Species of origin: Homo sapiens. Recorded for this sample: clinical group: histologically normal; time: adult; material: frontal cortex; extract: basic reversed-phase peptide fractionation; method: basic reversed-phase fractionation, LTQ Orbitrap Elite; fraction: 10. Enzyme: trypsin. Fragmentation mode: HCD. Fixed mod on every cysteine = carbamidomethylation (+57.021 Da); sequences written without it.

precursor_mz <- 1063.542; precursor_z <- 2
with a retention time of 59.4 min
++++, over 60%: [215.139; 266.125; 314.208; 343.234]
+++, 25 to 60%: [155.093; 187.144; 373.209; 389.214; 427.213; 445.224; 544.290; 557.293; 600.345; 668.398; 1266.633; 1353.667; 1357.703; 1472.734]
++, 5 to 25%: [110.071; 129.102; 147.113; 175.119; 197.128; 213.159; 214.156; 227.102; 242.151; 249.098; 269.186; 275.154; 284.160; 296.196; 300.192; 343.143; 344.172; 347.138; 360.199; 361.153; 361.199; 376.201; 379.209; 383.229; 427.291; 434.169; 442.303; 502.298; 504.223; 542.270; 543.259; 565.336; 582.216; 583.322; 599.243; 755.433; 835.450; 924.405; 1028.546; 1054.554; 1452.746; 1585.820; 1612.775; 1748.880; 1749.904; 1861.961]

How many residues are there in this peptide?
The peptide has 20 residues.

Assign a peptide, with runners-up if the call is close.
TLVLSCVSPDNANSPEVPVK
Confidence: 99%

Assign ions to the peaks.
[(147.113, "y1"), (343.234, "y3"), (442.303, "y4"), (668.398, "y6"), (755.433, "y7"), (1054.554, "y10"), (1266.633, "y12"), (1353.667, "y13"), (1452.746, "y14"), (1612.775, "y15"), (215.139, "b2"), (314.208, "b3"), (427.291, "b4"), (129.102, "y1-H2O"), (197.128, "b2-H2O"), (296.196, "b3-H2O"), (187.144, "a2"), (284.160, "internal VSP"), (300.192, "internal VLS"), (343.143, "internal LSC-H2O"), (347.138, "internal SCV"), (361.153, "internal LSC"), (434.169, "internal SCVS"), (599.243, "internal PDNANS")]

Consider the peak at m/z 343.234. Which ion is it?
For m/z 343.234, the assignment is y3: the last 3 residues (PVK), charge 1+.

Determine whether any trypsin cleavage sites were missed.
No missed cleavages.